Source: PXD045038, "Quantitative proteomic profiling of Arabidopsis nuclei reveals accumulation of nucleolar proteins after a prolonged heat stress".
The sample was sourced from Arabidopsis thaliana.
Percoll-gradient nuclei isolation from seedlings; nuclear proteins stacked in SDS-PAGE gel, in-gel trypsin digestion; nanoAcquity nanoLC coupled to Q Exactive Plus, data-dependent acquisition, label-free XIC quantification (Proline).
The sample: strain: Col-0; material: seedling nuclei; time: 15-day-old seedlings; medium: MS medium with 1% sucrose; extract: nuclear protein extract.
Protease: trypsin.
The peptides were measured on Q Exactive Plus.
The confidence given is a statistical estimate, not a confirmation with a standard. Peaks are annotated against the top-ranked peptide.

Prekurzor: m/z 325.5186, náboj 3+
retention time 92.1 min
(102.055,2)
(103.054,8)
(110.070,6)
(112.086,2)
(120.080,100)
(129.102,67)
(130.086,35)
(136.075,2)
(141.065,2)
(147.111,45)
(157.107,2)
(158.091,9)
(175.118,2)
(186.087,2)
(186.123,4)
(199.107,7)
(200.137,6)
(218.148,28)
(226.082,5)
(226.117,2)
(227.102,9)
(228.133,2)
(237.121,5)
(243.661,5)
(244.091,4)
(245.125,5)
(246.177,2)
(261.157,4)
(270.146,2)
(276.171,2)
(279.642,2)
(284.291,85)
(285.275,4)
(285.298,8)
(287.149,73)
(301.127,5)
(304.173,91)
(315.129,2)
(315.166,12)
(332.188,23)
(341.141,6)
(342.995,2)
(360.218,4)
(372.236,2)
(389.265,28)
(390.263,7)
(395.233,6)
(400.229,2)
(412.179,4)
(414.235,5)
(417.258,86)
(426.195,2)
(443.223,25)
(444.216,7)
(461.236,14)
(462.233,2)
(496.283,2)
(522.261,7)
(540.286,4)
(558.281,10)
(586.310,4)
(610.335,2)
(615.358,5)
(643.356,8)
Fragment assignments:
147.111: y1 +K
218.148: y2 +A
332.188: y3 +N
461.236: y4 +E
558.281: y5 +P
279.642: y5(2+)
414.235: y7(2+) +RL
304.173: b2 +FR
417.258: b3 +L
643.356: b5 +PE
129.102: y1-18
130.086: y1-17
200.137: y2-18
315.166: y3-17
443.223: y4-18
287.149: b2-17
400.229: b3-17
389.265: a3
615.358: a5
158.091: internal NA-28
186.087: internal NA
199.107: internal PE-28
226.082: internal EN-18
227.102: internal PE
244.091: internal EN
315.129: internal ENA
341.141: internal PEN
412.179: internal PENA
496.283: internal RLPE
102.055: imm(E)
112.086: imm(R-17)
120.080: imm(F)
Top hit: FRLPENAK, 0.99
Modifications: none
Chemical formula: C44H71N13O12
Matched intensity: 78%
Bond coverage: 7 of 7
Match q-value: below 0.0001
Precursor neutral mass: 973.534 Da
Order not shown by the fragments: none